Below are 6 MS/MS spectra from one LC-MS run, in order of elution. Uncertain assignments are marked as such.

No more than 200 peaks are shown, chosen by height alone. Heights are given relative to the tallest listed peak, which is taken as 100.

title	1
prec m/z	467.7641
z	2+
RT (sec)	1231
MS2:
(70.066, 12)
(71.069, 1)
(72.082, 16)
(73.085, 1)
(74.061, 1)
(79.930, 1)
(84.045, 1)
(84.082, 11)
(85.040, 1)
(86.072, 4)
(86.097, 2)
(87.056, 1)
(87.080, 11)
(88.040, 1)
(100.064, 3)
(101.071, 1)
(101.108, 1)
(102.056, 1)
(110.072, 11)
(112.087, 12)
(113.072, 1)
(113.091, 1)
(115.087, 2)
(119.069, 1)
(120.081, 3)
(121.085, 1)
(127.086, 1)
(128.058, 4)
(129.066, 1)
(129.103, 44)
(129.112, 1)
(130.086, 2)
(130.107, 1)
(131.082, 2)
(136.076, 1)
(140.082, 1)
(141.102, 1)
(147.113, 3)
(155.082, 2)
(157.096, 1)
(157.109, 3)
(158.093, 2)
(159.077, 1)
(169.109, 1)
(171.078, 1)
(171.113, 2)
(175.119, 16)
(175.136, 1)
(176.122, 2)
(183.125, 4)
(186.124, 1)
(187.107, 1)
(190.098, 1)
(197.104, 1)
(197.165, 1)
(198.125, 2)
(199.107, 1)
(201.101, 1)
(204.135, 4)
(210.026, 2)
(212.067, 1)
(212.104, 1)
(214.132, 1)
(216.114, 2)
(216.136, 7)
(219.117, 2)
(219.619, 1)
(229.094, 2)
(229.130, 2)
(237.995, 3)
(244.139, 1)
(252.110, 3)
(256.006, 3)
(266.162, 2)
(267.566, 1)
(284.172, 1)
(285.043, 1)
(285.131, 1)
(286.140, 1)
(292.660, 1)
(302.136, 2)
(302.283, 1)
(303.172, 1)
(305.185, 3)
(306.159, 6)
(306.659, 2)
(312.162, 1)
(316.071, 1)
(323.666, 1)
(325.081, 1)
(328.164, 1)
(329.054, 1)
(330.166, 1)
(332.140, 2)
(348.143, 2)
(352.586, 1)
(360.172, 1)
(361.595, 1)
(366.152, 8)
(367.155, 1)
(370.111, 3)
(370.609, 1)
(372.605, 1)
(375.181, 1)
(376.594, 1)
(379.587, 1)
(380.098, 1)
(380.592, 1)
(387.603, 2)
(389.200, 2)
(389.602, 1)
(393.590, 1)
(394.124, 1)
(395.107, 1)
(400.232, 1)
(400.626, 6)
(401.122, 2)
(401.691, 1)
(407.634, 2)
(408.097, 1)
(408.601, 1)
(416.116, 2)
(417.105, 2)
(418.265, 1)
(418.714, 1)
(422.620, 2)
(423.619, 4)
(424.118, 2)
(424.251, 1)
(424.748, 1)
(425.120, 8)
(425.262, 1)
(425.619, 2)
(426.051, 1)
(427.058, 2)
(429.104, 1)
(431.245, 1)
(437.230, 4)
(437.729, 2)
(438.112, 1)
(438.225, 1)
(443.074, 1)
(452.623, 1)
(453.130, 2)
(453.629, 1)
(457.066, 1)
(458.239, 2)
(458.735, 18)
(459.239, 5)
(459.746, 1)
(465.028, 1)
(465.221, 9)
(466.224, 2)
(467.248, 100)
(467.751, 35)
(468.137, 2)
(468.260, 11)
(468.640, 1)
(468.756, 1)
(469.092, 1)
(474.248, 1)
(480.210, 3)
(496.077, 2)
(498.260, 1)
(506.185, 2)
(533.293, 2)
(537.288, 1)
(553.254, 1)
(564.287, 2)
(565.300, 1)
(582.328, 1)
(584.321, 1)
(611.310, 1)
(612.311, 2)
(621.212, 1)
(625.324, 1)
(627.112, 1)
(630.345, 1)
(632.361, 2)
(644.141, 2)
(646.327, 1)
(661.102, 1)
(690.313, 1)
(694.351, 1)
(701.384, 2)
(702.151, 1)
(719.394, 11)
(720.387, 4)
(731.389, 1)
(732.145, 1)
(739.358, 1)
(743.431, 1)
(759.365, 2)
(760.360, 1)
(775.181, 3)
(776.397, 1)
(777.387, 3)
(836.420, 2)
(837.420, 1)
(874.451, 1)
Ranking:
1) SKSVDLTGK (almost certain)
Protein: Enoyl-(Acyl carrier protein) reductase (Esi_0036_0144, D8LLF7)
Order not shown by the fragments: none
Peak identities: imm. V at 72.082 | imm. V isotope at 73.085 | imm. T at 74.061 | imm. K-NH3 at 84.082 | imm. L/I at 86.097 | imm. D at 88.040 | imm. K at 101.108 | y1-H2O at 129.103 | y1-NH3 at 130.086 | y1-H2O isotope at 130.107 | y1 at 147.113 | y2-H2O at 186.124 | y2-NH3 at 187.107 | b2-H2O at 198.125 | b2-NH3 at 199.107 | y2 at 204.135 | b2 at 216.136 | b3-NH3 at 286.140 | b3 at 303.172 | y3 at 305.185 | y4 at 418.265 | y8++ at 424.251 | y8++ isotope at 424.748 | y5 at 533.293 | b6 at 630.345 | y6 at 632.361 | y7-H2O at 701.384 | y7 at 719.394 | b7 at 731.389

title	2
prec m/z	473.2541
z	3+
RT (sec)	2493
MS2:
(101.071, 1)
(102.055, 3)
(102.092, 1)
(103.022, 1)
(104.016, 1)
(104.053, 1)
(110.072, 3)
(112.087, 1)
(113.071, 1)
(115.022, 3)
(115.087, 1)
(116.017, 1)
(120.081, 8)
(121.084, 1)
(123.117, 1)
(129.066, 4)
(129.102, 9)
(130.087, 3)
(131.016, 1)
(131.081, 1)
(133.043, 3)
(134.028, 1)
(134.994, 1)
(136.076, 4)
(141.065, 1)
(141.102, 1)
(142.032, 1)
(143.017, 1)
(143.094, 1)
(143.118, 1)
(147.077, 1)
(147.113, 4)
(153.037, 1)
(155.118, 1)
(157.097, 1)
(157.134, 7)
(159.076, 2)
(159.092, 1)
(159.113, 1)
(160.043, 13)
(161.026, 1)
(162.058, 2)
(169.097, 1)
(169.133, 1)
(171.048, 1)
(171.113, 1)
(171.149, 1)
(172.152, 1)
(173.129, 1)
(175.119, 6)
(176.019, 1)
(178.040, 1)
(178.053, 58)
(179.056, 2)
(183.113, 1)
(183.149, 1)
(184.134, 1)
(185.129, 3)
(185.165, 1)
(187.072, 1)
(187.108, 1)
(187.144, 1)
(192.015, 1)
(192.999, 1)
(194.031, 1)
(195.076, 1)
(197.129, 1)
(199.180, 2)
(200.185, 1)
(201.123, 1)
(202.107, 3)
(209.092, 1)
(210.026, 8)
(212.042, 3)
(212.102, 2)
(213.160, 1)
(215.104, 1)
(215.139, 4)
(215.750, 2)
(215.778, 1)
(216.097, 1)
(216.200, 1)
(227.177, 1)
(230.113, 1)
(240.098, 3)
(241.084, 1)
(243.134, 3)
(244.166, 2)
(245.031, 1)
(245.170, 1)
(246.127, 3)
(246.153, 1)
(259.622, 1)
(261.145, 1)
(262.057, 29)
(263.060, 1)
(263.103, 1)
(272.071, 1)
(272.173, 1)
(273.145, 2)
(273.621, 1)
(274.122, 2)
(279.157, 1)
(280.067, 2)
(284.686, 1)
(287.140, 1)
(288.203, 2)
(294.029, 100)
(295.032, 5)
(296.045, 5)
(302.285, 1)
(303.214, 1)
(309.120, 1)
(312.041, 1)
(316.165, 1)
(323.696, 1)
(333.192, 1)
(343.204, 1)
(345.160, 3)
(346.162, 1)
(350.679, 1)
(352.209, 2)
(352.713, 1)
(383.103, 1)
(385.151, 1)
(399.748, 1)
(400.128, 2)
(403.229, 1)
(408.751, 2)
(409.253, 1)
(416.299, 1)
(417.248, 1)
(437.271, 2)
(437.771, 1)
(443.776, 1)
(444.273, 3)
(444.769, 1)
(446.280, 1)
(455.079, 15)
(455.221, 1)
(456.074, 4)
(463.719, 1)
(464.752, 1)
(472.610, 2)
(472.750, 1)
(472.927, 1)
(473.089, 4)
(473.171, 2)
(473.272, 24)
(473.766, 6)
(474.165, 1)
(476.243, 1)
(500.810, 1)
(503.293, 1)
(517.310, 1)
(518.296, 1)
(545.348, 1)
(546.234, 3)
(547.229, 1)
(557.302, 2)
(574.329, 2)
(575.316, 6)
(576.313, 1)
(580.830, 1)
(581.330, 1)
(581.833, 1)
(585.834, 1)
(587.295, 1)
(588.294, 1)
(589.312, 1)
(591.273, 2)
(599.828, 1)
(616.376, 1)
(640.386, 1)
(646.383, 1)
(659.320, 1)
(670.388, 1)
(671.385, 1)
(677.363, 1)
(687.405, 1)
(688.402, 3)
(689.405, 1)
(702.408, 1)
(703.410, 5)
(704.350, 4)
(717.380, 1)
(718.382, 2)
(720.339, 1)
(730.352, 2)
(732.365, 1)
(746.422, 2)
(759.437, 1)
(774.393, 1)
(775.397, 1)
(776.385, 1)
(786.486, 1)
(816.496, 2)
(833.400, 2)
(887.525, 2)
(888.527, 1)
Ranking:
1) EQC[Carbamidomethyl]LALGTQ[Deamidated]LRK (highly likely)
Protein: Photosystem I reaction center subunit II (psaD, D1J785)
Order not shown by the fragments: E1-Q2
Peak identities: imm. Q at 101.071 | a1 at 102.055 | imm. R-NH3 at 112.087 | y1-H2O at 129.102 | y1-NH3 at 130.087 | imm. C(cam) at 133.043 | y1 at 147.113 | a2 at 230.113 | b2-H2O at 240.098 | b2-NH3 at 241.084 | y2 at 303.214 | y5++ at 323.696 | y6-H2O++ at 343.204 | y6++ at 352.209 | y6++ isotope at 352.713 | y7-H2O++ at 399.748 | b3-H2O at 400.128 | y7++ at 408.751 | y7++ isotope at 409.253 | y3 at 416.299 | y8++ at 444.273 | y9++ at 500.810 | y4 at 545.348 | y10++ at 580.830 | y10++ isotope at 581.330 | y10++ 2nd isotope at 581.833 | y5 at 646.383 | y6 at 703.410 | y7 at 816.496 | y8 at 887.525 | y8 isotope at 888.527

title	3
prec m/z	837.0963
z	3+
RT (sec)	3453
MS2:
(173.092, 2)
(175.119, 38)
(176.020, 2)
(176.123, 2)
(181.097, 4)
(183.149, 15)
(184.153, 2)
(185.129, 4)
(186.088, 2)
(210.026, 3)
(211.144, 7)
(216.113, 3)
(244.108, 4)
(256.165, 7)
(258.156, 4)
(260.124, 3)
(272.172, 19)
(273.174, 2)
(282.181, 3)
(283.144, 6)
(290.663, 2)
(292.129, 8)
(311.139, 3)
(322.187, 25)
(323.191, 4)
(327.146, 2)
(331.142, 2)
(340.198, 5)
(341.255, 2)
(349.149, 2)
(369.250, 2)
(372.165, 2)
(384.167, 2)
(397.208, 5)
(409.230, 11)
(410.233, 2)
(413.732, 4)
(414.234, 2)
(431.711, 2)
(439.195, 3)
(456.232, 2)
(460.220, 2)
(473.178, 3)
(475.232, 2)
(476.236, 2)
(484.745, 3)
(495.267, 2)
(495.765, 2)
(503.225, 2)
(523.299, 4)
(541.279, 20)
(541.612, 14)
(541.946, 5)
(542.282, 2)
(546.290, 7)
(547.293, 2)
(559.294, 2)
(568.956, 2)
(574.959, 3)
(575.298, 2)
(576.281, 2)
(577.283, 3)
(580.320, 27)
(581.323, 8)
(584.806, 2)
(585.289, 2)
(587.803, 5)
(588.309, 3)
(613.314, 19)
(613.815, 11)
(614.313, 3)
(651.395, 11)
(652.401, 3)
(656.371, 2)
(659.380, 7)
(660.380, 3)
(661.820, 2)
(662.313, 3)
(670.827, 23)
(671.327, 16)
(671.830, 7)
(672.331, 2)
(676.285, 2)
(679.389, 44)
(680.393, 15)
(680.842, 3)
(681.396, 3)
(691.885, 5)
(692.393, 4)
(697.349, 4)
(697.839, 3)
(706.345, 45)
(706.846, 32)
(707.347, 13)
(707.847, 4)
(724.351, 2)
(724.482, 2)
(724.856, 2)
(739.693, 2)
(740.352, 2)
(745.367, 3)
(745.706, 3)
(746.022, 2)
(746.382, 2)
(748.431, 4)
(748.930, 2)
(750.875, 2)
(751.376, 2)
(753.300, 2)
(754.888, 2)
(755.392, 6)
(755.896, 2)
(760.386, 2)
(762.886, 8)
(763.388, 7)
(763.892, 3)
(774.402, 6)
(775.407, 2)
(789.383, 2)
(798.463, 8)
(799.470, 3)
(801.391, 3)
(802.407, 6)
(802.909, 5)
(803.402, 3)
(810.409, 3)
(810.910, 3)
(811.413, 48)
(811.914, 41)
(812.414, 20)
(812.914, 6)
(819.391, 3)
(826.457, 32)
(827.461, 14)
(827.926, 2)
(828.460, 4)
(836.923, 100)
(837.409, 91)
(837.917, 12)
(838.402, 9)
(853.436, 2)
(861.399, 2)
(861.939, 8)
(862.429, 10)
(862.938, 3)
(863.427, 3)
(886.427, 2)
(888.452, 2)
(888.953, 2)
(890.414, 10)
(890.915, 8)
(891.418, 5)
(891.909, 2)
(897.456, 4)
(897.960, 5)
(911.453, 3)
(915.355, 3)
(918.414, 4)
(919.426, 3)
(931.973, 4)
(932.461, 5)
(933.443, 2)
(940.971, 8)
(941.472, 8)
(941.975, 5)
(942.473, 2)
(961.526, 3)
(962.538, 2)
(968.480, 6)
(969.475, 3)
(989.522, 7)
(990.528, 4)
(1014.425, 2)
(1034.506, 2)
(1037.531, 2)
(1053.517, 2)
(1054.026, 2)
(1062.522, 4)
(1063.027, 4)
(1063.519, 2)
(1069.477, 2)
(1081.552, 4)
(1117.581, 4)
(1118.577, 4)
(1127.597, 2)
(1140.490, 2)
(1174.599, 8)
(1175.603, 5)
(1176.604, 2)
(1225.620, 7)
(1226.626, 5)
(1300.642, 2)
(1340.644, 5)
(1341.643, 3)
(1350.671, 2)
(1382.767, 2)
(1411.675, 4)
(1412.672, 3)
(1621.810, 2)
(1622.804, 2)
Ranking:
1) IAALKGAVDKGDTAAIVAEQNC[Trioxidation]FR (about even)
Peak identities: y1 at 175.119 | y1 isotope at 176.123 | b2 at 185.129 | b3 at 256.165 | y2 at 322.187 | y2 isotope at 323.191 | a4 at 341.255 | b4 at 369.250 | y3 at 473.178 | b14++ at 656.371 | b15++ at 691.885 | b15++ isotope at 692.393 | b16++ at 748.431 | b16++ isotope at 748.930 | y7 at 915.355 | y8 at 1014.425 | b15 at 1382.767

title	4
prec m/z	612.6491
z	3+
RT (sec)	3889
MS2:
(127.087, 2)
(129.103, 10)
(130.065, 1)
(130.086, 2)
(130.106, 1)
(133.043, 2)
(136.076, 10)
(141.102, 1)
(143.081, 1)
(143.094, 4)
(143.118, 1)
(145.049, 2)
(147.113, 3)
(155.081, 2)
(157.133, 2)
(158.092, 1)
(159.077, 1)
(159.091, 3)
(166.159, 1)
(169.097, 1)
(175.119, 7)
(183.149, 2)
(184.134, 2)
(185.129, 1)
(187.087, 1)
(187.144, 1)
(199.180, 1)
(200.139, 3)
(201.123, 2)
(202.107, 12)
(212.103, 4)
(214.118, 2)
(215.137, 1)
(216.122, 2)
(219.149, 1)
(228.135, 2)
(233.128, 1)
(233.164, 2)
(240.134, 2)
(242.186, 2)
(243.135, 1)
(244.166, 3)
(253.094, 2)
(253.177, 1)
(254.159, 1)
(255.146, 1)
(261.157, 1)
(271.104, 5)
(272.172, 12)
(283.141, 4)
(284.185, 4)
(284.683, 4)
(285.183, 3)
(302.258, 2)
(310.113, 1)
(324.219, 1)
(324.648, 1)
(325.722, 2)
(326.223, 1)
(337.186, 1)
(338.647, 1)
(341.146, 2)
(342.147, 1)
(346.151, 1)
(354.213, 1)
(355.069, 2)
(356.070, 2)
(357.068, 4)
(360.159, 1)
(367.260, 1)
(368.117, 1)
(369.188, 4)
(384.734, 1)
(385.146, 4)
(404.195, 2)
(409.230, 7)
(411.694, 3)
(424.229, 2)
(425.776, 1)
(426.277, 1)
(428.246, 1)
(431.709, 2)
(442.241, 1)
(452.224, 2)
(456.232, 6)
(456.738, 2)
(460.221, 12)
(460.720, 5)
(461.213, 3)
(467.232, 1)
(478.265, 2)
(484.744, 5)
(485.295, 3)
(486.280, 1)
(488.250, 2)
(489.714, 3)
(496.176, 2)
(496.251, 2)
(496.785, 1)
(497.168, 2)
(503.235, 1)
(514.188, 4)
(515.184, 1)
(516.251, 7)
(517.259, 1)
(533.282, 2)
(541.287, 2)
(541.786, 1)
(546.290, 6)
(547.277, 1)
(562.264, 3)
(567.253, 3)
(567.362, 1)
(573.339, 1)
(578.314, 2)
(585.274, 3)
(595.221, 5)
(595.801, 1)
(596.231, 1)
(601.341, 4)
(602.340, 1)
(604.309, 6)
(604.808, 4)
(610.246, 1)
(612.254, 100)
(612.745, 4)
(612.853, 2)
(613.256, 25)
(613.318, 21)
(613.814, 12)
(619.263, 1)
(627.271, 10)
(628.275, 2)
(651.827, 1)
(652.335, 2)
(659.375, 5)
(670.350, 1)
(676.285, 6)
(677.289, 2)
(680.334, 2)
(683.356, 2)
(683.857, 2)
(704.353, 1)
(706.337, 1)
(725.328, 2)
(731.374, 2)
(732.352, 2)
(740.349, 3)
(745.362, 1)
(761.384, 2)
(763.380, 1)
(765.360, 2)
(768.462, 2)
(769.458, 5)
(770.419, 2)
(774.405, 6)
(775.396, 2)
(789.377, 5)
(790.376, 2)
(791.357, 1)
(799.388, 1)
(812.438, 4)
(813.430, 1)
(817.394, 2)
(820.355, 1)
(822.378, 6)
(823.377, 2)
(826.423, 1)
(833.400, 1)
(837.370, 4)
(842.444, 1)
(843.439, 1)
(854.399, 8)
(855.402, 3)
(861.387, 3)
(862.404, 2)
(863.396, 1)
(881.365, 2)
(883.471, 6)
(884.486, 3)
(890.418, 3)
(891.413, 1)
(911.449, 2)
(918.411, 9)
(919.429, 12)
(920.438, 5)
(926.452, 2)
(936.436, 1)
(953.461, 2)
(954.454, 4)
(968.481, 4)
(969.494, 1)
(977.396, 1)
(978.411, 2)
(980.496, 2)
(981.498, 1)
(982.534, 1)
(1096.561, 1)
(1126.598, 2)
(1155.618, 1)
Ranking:
1) LKEMVPNAVNILENHD (almost certain)
Protein: K Homology domain-containing protein (Esi_0037_0044, D8LLL1)
Order not shown by the fragments: L1-K2, E3-V5, P6-N7, H15-D16
Peak identities: b2 at 242.186 | y2-H2O at 253.094 | y2 at 271.104 | y3-NH3 at 368.117 | y3 at 385.146 | b8++ at 442.241 | y4-H2O at 496.176 | y4-NH3 at 497.168 | y4 at 514.188 | a5 at 573.339 | b5 at 601.341 | b5 isotope at 602.340 | y5-NH3 at 610.246 | y5 at 627.271 | y5 isotope at 628.275 | y6 at 740.349 | b14-H2O++ at 774.405 | y14-NH3++ at 789.377 | b7 at 812.438 | y7-NH3 at 837.370 | b15-NH3++ at 843.439 | y7 at 854.399 | y7 isotope at 855.402 | b8 at 883.471 | y8-NH3 at 936.436 | y8 at 953.461 | b9 at 982.534

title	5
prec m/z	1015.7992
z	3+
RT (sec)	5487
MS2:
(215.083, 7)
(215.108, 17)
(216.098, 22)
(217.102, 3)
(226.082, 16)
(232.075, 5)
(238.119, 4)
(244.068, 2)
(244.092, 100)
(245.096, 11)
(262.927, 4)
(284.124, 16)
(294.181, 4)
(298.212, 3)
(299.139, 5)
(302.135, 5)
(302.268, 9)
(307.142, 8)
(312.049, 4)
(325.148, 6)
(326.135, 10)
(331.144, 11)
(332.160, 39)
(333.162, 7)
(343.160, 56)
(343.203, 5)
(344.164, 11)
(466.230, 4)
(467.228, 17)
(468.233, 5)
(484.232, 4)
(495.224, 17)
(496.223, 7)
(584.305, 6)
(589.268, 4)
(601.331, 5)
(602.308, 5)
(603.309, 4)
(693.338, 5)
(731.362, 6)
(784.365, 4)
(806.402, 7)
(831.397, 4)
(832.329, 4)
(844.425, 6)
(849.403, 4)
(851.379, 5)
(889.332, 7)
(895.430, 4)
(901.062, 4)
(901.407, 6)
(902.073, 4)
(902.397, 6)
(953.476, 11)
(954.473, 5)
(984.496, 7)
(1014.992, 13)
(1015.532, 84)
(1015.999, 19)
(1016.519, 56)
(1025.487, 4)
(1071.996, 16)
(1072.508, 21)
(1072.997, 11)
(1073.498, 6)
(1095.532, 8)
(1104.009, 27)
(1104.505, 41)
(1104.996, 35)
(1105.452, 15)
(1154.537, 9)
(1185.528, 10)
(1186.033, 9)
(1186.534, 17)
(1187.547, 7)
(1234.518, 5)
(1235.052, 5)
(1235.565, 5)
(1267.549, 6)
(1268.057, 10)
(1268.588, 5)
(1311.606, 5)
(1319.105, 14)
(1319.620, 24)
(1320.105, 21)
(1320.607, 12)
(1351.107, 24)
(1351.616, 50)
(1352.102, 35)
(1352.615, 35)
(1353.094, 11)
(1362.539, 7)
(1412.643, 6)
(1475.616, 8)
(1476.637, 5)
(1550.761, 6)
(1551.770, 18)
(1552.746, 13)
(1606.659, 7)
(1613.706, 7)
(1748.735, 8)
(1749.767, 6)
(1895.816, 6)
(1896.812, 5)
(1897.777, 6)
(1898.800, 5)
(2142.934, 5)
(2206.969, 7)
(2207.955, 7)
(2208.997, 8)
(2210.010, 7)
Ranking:
1) NEVPAYYPTLFAAMLEKSEGC[Carbamidomethyl]AM[Oxidation]FC[Carbamidomethyl]K picked at isotope +2 (almost certain)
Protein: 60S acidic ribosomal protein P1 (Esi_0039_0064, D7FZX8)
Order not shown by the fragments: N1-E2, P4-Y6, P8-L10, E16-E19, G20-C21, A22-F24, C25-K26
Peak identities: a2 at 216.098 | a2 isotope at 217.102 | b2-H2O at 226.082 | b2 at 244.092 | b2 isotope at 245.096 | y2 at 307.142 | b3-H2O at 325.148 | b3-NH3 at 326.135 | int. PAY at 332.160 | int. PAY isotope at 333.162 | b3 at 343.160 | b3 isotope at 344.164 | int. PAYY at 495.224 | int. PAYY isotope at 496.223 | int. PTLFAA at 601.331 | y7 at 889.332 | y19-CH4SO++ at 1071.996 | y19++ at 1104.009 | y19++ isotope at 1104.505 | y20++ at 1185.528 | y20++ isotope at 1186.033 | b21++ at 1186.534 | y23-CH4SO++ at 1319.105 | y23++ at 1351.107 | y23++ isotope at 1351.616 | y11 at 1362.539 | y12 at 1475.616 | y13 at 1606.659 | y14-CH4SO at 1613.706 | y15 at 1748.735 | y16 at 1895.816 | y16 isotope at 1896.812 | y19 at 2206.969 | y19 isotope at 2207.955

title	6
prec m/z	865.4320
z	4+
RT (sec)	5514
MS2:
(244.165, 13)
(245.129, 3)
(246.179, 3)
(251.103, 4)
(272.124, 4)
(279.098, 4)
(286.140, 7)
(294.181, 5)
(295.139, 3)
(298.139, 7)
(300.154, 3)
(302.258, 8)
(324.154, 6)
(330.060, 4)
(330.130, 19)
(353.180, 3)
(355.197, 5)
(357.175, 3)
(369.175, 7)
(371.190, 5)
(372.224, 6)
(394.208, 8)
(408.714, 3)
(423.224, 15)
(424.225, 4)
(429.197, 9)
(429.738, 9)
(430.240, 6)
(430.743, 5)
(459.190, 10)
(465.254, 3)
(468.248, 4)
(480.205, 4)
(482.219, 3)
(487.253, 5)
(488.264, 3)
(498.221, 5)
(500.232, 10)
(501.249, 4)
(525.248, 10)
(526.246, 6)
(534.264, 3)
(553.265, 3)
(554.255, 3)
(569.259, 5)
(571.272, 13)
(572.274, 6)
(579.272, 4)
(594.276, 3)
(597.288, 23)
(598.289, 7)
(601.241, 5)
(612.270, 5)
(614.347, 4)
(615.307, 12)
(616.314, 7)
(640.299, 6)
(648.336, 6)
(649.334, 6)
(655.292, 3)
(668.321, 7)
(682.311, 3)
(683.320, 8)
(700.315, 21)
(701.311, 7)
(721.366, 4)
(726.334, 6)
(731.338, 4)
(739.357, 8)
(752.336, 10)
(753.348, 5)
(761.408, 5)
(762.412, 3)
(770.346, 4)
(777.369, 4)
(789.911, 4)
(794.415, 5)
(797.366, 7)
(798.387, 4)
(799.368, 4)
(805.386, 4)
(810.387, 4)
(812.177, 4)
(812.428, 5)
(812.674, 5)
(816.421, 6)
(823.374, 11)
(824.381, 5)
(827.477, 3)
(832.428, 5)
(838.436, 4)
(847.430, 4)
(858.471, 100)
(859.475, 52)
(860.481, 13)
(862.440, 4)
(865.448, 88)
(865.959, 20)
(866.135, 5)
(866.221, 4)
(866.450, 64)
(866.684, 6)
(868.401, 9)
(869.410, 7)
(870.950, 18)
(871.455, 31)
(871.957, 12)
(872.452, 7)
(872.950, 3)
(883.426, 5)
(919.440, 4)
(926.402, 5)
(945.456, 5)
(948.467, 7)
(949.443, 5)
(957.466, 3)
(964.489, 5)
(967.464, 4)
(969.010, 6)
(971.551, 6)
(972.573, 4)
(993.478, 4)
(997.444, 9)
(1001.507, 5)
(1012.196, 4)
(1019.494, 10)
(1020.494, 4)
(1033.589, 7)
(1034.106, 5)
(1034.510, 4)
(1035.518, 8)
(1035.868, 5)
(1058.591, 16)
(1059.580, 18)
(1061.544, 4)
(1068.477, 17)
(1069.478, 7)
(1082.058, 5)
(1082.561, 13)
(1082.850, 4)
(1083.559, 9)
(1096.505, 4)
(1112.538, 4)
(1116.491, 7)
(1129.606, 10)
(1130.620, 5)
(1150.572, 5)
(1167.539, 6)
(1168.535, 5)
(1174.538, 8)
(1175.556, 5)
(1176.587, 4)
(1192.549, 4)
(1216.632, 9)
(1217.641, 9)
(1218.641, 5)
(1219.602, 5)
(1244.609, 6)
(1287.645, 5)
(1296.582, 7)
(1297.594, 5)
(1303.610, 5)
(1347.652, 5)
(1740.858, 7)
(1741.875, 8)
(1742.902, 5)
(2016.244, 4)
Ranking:
1) AEEVAAEPEAAVEPEPVPAGPAMSASIPFLEQPK (almost certain)
Protein: Light harvesting complex protein (LHCP4, D8LCR7)
Order not shown by the fragments: A1-E3, P14-E15, P16-V17, P18-M23, L30-E31, P33-K34
Peak identities: y2 at 244.165 | int. AAE at 272.124 | int. PVP at 294.181 | int. AEP at 298.139 | int. EVA at 300.154 | int. PEP at 324.154 | b3 at 330.130 | int. LEQ-H2O at 353.180 | y3-NH3 at 355.197 | int. AAEP at 369.175 | int. LEQ at 371.190 | y3 at 372.224 | int. PAGPA at 394.208 | int. PEPV at 423.224 | int. PEPV isotope at 424.225 | b4 at 429.197 | y7++ at 429.738 | y7++ isotope at 430.240 | y7++ 2nd isotope at 430.743 | b5-H2O at 482.219 | int. PFLE at 487.253 | b5 at 500.232 | int. PAGPAM at 525.248 | b6-H2O at 553.265 | b6 at 571.272 | b6 isotope at 572.274 | int. PEAAVE at 597.288 | int. PEAAVE isotope at 598.289 | y5 at 614.347 | b7-H2O at 682.311 | b7 at 700.315 | y6 at 761.408 | y6 isotope at 762.412 | b8 at 797.366 | y7 at 858.471 | y7 isotope at 859.475 | y7 2nd isotope at 860.481 | y17-NH3++ at 862.440 | y17++ at 870.950 | y17++ isotope at 871.455 | y17++ 2nd isotope at 871.957 | y17++ 3rd isotope at 872.452 | b9 at 926.402 | y19++ at 969.010 | y8 at 971.551 | b10 at 997.444 | y9 at 1058.591 | b11 at 1068.477 | b11 isotope at 1069.478 | y21++ at 1082.058 | y10 at 1129.606 | b12 at 1167.539 | b12 isotope at 1168.535 | y11 at 1216.632 | y11 isotope at 1217.641 | y11 2nd isotope at 1218.641 | b13 at 1296.582 | b13 isotope at 1297.594

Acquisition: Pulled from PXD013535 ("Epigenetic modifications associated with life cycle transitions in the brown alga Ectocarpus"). The sample was obtained from Ectocarpus siliculosus. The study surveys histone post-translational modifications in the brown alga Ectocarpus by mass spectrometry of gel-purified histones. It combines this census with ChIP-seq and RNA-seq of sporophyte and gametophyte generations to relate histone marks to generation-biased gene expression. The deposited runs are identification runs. Peptides were produced with trypsin as the protease. Fragment spectra were generated by HCD and measured on Q Exactive HF-X.